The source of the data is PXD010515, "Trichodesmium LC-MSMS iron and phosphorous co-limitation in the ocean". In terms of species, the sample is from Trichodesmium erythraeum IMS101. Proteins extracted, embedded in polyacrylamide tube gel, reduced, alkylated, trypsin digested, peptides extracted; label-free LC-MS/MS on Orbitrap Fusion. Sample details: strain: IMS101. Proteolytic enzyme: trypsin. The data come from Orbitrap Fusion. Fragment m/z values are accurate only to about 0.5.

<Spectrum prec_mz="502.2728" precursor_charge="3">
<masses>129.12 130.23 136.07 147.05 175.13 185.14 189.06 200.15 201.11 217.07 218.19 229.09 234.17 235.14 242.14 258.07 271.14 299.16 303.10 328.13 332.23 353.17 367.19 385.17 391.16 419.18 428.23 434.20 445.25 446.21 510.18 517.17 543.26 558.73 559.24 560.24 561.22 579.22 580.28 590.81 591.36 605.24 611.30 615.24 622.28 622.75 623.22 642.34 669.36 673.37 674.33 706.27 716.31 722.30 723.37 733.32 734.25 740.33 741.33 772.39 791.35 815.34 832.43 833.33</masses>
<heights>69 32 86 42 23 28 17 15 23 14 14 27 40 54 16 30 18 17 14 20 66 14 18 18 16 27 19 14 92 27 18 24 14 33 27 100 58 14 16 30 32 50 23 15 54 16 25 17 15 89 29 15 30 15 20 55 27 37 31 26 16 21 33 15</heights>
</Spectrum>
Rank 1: KLTM[Oxidation]DQVIDIGQK (confidence 0.99)
Modifications: oxidation on M4
Elemental formula: C64H113N17O22S
Theoretical neutral mass: 1503.7967 Da
Intensity explained: 41%
Cleavages seen: 8 of 12
Protein match: Gas vesicle synthesis GvpLGvpF (Tery_2339, Q112L5)
Residues: 164-176
Organism: Trichodesmium erythraeum
Neutral mass: 1503.797 Da
Marked peaks:
| m/z | ion |
|---|---|
| 129.12 | y1-18 |
| 147.05 | y1 |
| 242.14 | b2 |
| 303.10 | b5^2 |
| 332.23 | y3 |
| 367.19 | b6^2 |
| 428.23 | y4-17 |
| 445.25 | y4 |
| 446.21 | y4 isotope |
| 543.26 | y5-17 |
| 560.24 | y5 |
| 605.24 | b5 |
| 673.37 | y6 |
| 674.33 | y6 isotope |
| 733.32 | b6 |
| 734.25 | b6 isotope |
| 772.39 | y7 |
| 832.43 | b7 |
| 833.33 | b7 isotope |